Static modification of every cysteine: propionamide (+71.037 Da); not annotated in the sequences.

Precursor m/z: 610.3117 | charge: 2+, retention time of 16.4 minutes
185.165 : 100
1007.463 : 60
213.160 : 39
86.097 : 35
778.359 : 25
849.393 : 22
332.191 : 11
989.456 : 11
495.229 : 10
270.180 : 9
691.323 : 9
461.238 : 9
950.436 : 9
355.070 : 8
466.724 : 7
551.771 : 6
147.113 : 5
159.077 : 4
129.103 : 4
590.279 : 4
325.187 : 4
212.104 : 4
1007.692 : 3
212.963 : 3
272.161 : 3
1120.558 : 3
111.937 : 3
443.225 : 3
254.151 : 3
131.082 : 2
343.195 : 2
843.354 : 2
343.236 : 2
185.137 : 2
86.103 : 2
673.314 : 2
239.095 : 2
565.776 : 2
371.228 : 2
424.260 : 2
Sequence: VLGTASTEEGQK
ID confidence: almost certain, 99%
Bond coverage: 10 of 11 | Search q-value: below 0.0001 | Source protein: Zeta-crystallin (CRYZ, O97764) | Location: 176-187 | Residues whose order the peaks leave open: G10-Q11
Peak annotations: 86.097 [immonium L/I] | 129.103 [y1-H2O] | 131.082 [internal GT-CO] | 147.113 [y1] | 159.077 [internal GT] | 185.165 [a2] | 213.160 [b2] | 254.151 [internal LGT-H2O] | 270.180 [b3] | 272.161 [internal LGT] | 332.191 [y3] | 343.195 [internal LGTA] | 343.236 [a4] | 371.228 [b4] | 424.260 [b5-H2O] | 443.225 [y4-H2O] | 461.238 [y4] | 466.724 [y9-H2O²⁺] | 495.229 [y10-H2O²⁺] | 551.771 [y11-H2O²⁺] | 590.279 [y5] | 673.314 [y6-H2O] | 691.323 [y6] | 778.359 [y7] | 849.393 [y8] | 950.436 [y9] | 989.456 [y10-H2O] | 1007.463 [y10] | 1120.558 [y11]

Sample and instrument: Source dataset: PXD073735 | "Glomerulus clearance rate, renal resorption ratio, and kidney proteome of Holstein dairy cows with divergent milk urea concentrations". The biological source of the sample is Bos taurus. Sample conditions: strain: German Holstein; material: kidney cortex and medulla; medium: total mixed ration, 15% crude protein. Protease used: trypsin. Instrument: Q Exactive HF.